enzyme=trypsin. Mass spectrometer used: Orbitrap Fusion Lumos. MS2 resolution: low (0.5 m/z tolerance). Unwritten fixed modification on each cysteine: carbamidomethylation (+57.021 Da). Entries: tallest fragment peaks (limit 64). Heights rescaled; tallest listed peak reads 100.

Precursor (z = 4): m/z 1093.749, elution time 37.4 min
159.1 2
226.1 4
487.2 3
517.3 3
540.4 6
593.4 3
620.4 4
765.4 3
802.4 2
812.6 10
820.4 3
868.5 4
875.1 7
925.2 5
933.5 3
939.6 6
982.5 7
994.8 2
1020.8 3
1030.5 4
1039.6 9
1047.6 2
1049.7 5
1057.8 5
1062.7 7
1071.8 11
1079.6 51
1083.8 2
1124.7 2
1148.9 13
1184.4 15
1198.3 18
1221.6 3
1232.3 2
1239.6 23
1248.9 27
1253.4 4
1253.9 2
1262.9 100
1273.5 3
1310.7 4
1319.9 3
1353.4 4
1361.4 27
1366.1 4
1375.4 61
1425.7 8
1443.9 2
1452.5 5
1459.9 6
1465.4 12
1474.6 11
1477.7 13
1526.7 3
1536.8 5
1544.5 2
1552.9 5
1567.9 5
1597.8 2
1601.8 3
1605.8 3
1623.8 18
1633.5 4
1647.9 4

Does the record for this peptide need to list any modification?
Yes, the peptide carries acetylation on the N-terminus.

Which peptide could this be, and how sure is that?
[Acetyl]-STFSAIGEEREIDRDEYTPGVEPQPTWCPGCGDFSVLK, firm

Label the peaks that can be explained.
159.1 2 immonium W
226.1 4 ?
487.2 3 ?
517.3 3 ?
540.4 6 y10 2+
593.4 3 y5
620.4 4 y11 2+
765.4 3 y7
802.4 2 ?
812.6 10 y14 2+
820.4 3 ?
868.5 4 ?
875.1 7 ?
925.2 5 ?
933.5 3 ?
939.6 6 b16 2+
982.5 7 y9
994.8 2 ?
1020.8 3 ?
1030.5 4 ?
1039.6 9 ?
1047.6 2 ?
1049.7 5 ?
1057.8 5 ?
1062.7 7 ?
1071.8 11 b18 2+
1079.6 51 y10
1083.8 2 ?
1124.7 2 ?
1148.9 13 b20 2+
1184.4 15 ?
1198.3 18 b21 2+
1221.6 3 ?
1232.3 2 ?
1239.6 23 y11
1248.9 27 ?
1253.4 4 ?
1253.9 2 ?
1262.9 100 b22 2+
1273.5 3 ?
1310.7 4 ?
1319.9 3 ?
1353.4 4 ?
1361.4 27 y24-H2O 2+
1366.1 4 ?
1375.4 61 b24 2+
1425.7 8 y12
1443.9 2 ?
1452.5 5 ?
1459.9 6 ?
1465.4 12 b26-H2O 2+
1474.6 11 b26 2+
1477.7 13 b13
1526.7 3 y13
1536.8 5 ?
1544.5 2 ?
1552.9 5 ?
1567.9 5 ?
1597.8 2 ?
1601.8 3 ?
1605.8 3 ?
1623.8 18 y14
1633.5 4 ?
1647.9 4 ?